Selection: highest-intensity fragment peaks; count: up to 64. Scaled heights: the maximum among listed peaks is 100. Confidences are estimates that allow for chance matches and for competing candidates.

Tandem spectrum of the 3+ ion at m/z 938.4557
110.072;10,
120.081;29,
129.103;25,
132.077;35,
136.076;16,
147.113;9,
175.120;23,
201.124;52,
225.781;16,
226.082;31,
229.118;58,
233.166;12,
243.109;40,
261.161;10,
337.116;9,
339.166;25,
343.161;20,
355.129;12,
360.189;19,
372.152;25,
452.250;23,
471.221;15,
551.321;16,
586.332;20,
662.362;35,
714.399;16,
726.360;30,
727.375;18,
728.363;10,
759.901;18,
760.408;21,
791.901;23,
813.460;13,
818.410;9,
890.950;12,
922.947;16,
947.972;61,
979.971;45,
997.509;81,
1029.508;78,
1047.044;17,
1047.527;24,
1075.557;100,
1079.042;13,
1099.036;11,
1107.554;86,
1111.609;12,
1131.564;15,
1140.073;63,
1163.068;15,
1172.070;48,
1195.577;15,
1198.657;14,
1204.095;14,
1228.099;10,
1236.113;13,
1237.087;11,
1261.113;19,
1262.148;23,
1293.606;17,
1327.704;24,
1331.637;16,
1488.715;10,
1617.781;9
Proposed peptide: VENQEGVVNFDEILRETDSFM[+15.9949]VAR
Certainty: 0.99
Calculated mass: 2812.3338 Da | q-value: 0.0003 | Precursor neutral mass: 2812.345 Da | Residues whose order the peaks leave open: V1-E2, F10-D11, I13-D18, S19-A23
Annotation: 175.120: y1 | 726.360: y6 | 727.375: y12 2+ | 791.901: y13 2+ | 922.947: y15 2+ | 979.971: y16 2+ | 1029.508: y17 2+ | 1079.042: y18 2+ | 1107.554: y19 2+ | 1172.070: y20 2+ | 1236.113: y21 2+ | 229.118: b2 | 343.161: b3 | 471.221: b4 | 662.362: y6-CH4SO | 759.901: y13-CH4SO 2+ | 890.950: y15-CH4SO 2+ | 947.972: y16-CH4SO 2+ | 997.509: y17-CH4SO 2+ | 1047.044: y18-CH4SO 2+ | 1075.557: y19-CH4SO 2+ | 1099.036: y19-NH3 2+ | 1140.073: y20-CH4SO 2+ | 1163.068: y20-H2O 2+ | 1204.095: y21-CH4SO 2+ | 201.124: a2 | 372.152: internal-ENQ | 120.081: immonium F | 760.408: y13-CH4SO 2+ isotope

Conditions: Cleaved with trypsin. Fragmentation was done with HCD.